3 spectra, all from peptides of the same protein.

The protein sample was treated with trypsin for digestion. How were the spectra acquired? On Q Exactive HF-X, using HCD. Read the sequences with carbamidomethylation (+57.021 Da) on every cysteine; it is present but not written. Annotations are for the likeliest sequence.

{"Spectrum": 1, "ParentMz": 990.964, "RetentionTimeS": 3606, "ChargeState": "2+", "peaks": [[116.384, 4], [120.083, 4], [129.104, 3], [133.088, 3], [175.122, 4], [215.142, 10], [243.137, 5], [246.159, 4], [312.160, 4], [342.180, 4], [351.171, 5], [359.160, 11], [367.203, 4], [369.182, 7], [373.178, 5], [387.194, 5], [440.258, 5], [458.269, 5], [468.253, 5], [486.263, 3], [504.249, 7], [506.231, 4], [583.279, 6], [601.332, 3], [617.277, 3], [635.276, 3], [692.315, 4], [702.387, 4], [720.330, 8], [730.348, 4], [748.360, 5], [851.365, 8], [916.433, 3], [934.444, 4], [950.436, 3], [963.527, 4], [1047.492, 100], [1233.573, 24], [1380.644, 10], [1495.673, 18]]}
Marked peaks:
175.122  y1 +R
246.159  y2 +A
504.249  y4 +EE
720.330  y6 +TD
851.365  y7 +M
950.436  y8 +V
1047.492  y9 +P
1233.573  y10 +W
1380.644  y11 +F
1495.673  y12 +D
243.137  b2 +EI
387.194  b4 +SG
486.263  b5 +V
748.360  b7 +DF
934.444  b8 +W
312.160  b3-H2O
369.182  b4-H2O
468.253  b5-H2O
583.279  b6-H2O
730.348  b7-H2O
916.433  b8-H2O
215.142  a2
458.269  a5
359.160  internal SGVD
120.083  imm(F)
Proposed peptide: EISGVDFWPVMTDEEAR
Confidence: 0.99
Competing matches: none found

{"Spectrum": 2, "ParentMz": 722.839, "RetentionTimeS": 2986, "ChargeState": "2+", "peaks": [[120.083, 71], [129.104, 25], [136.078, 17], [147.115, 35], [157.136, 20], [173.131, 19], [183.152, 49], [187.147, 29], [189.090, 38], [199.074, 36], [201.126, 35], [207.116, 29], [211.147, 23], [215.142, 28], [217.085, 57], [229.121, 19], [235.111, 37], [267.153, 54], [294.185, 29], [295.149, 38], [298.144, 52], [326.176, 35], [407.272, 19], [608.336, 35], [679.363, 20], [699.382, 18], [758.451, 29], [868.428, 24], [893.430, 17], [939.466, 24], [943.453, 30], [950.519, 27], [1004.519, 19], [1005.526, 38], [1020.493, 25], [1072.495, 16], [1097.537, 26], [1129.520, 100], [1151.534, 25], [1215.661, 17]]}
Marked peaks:
147.115  y1 +K
294.185  y2 +F
407.272  y3 +I
699.382  y5 +YE
943.453  y7 +ED
1072.495  y8 +E
1129.520  y9 +G
217.085  b2 +DT
129.104  y1-H2O
199.074  b2-H2O
298.144  b3-H2O
189.090  a2
173.131  internal TV-CO
201.126  internal TV
120.083  imm(F)
136.078  imm(Y)
Proposed peptide: DTVGEEDYEIFK
Confidence: 0.99
Competing matches: none found

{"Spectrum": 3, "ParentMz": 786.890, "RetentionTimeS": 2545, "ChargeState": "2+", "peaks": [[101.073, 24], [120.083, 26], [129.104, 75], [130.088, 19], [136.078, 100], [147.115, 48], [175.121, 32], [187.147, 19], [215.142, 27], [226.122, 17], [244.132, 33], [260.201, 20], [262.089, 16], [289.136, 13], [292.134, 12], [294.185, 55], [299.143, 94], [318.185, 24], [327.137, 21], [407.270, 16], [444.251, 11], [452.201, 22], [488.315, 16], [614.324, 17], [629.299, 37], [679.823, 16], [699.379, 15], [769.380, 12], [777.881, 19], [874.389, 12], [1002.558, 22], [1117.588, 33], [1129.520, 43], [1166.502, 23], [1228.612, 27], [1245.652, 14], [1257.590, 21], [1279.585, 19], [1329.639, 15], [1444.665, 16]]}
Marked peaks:
147.115  y1 +K
294.185  y2 +F
407.270  y3 +I
699.379  y5 +YE
1129.520  y9
1329.639  y11 +TV
1444.665  y12 +D
244.132  b2 +KD
444.251  b4 +TV
874.389  b8
1166.502  b10 +YE
1279.585  b11 +I
129.104  y1-H2O
130.088  y1-NH3
226.122  b2-H2O
777.881  parent-H2O^2
120.083  imm(F)
136.078  imm(Y)
Proposed peptide: KDTVGEEDYEIFK
Confidence: 0.90
Competing matches: none found

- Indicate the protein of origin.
  Lysine--tRNA ligase (lysS, A0A5F0MW90, Carnobacterium divergens).

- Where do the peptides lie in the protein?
  KDTVGEEDYEIFK (98-110), DTVGEEDYEIFK (99-110), EISGVDFWPVMTDEEAR (331-347).

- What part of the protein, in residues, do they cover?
  6% coverage, from 30 of 499 residues.